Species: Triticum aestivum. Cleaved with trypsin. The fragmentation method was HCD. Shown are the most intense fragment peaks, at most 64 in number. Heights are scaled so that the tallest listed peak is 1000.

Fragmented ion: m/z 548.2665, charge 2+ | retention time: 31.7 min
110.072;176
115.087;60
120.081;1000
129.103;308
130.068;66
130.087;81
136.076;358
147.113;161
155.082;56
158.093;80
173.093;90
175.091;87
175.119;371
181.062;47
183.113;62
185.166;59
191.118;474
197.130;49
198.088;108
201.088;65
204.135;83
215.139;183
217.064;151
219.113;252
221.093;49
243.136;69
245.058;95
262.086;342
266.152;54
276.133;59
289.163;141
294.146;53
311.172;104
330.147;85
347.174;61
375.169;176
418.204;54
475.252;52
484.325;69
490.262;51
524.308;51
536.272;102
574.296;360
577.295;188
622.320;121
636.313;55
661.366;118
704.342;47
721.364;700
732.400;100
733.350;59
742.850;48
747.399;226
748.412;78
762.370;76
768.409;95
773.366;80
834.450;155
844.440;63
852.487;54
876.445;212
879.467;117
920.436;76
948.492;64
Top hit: M(+15.99)NIFGVENR
Certainty: very strong
Other candidates: none in contention
Calculated mass: 1094.5179 Da
Intensity explained: 42%
Backbone bonds with an ion: 7 of 8
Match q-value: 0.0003
Order not fixed by the main ion series: G5-V6
Annotated peaks:
Imm-F	120.081
y1-NH3+	158.093
y1+	175.119
b2-CH4SO+	198.088
b2-NH3+	245.058
b2+	262.086
y2+	289.163
b3-CH4SO+	311.172
a3+	347.174
b3+	375.169
y3+	418.204
y5+	574.296
y6-NH3+	704.342
y6+	721.364
y7+	834.450
y8+	948.492
Another precursor seems to contribute: AFEGISVSER, 2+, precursor 547.78. Ions: b2+ 219.113, y4+ 490.262, y5+ 577.295, y7+ 747.399, y8+ 876.445, b9+ 920.436